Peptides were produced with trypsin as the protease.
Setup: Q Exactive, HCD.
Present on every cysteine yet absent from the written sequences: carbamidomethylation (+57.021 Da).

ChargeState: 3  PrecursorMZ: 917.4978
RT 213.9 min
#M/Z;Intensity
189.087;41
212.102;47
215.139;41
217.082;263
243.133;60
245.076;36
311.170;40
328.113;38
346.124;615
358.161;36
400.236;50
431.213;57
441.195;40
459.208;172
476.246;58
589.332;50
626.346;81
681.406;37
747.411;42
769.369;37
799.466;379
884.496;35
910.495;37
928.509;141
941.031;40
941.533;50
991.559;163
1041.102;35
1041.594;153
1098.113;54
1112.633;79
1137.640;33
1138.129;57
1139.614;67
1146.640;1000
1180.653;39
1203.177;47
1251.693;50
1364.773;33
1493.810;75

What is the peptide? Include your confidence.
1. TDELPNVTLRPGMTLAIEPILNAGSK, confident

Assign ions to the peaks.
189.087 is a2; 212.102 is internal PN; 215.139 is internal TL; 217.082 is b2; 243.133 is internal EL; 245.076 is internal DE; 311.170 is internal PNV; 328.113 is b3-H2O; 346.124 is b3; 358.161 is internal DEL; 400.236 is y8^2; 431.213 is a4; 441.195 is b4-H2O; 459.208 is b4; 476.246 is y5; 589.332 is y6; 681.406 is internal PNVTLR; 769.369 is b7; 799.466 is y8; 884.496 is y17^2; 910.495 is y9-H2O; 928.509 is y9; 941.031 is y18^2; 941.533 is y18^2 isotope; 991.559 is y19^2; 1041.594 is y10; 1098.113 is y21^2; 1112.633 is y11; 1137.640 is y22-H2O^2; 1138.129 is b21^2; 1139.614 is b10; 1146.640 is y22^2; 1203.177 is y23^2

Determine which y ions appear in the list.
y5, y6, y8, y9, y10, y11, y17, y18, y19, y21, y22 and y23.